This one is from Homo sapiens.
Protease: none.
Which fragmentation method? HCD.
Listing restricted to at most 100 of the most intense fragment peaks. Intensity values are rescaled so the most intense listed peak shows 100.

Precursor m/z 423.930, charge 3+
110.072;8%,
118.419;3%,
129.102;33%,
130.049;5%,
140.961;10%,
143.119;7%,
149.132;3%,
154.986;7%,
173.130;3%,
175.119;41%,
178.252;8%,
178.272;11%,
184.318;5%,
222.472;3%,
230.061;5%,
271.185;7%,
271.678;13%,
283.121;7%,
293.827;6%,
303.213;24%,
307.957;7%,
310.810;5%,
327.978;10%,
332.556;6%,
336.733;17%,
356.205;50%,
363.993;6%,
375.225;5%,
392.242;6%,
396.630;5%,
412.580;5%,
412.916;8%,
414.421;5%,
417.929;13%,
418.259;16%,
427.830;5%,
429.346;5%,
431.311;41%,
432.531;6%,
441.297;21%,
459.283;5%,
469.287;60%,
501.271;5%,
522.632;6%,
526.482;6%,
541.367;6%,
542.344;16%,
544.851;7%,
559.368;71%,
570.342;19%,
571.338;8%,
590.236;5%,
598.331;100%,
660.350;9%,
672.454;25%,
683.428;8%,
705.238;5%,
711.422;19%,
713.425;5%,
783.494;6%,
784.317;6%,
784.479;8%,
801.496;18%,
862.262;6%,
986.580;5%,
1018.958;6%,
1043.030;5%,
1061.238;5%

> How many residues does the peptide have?
Its length is 11 residues.

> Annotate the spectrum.
175.119 → y1
303.213 → y2
431.311 → y3
559.368 → y4
672.454 → y5
336.733 → y5(2+)
801.496 → y6
356.205 → b4
469.287 → b5
598.331 → b6
711.422 → b7
542.344 → y4-17
271.678 → y4-17(2+)
783.494 → y6-18
392.242 → y6-18(2+)
271.185 → a3
441.297 → a5
417.929 → parent-18(3+)
418.259 → parent-17(3+)

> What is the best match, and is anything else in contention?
{"RAAGIEIQKKR": "99%"}

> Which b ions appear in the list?
b4, b5, b6 and b7.

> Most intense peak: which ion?
The peak at m/z 598.331 is assigned to b6, which represents the first 6 residues (RAAGIE), charge 1+.